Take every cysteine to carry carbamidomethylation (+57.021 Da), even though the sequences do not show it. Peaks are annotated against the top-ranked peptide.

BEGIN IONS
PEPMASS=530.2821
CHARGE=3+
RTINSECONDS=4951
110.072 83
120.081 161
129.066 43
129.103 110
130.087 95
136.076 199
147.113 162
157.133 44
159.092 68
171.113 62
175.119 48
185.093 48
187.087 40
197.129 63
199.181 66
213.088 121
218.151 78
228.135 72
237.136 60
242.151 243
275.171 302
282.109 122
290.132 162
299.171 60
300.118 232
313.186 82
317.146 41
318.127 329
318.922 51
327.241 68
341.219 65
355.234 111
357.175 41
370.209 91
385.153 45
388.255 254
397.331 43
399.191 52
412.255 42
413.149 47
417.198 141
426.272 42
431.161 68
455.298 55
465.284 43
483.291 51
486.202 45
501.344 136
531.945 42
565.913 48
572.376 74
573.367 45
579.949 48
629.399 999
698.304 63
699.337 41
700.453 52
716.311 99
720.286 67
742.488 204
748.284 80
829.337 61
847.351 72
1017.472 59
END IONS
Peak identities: 129.066 [int. GA], 129.103 [y(1)-H2O], 130.087 [y(1)-NH3], 147.113 [y(1)], 159.092 [Imm-W], 171.113 [int. IG], 185.093 [int. PD-CO], 197.129 [int. VP], 213.088 [int. PD], 218.151 [y(2)], 242.151 [int. IGA], 275.171 [y(3)], 290.132 [a(2)], 300.118 [b(2)-H2O], 318.127 [b(2)], 355.234 [int. IGAL], 388.255 [y(4)], 399.191 [b(3)-H2O], 417.198 [b(3)], 431.161 [int. PDSM], 501.344 [y(5)], 572.376 [y(6)], 629.399 [y(7)], 698.304 [b(6)-H2O], 716.311 [b(6)], 742.488 [y(8)], 829.337 [b(7)-H2O], 847.351 [b(7)], 1017.472 [b(9)]
Rank 1: MWVPDSMIGALIGAK
Est. probability: 0.99
Also possible: -
Mods: none; Mass error: +5.8 ppm; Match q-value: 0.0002; Neutral mass: 1587.824 Da; Order not shown by the fragments: M1-W2, P4-S6

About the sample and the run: The peptides come from proteins digested with trypsin. The experiment used HCD for fragmentation.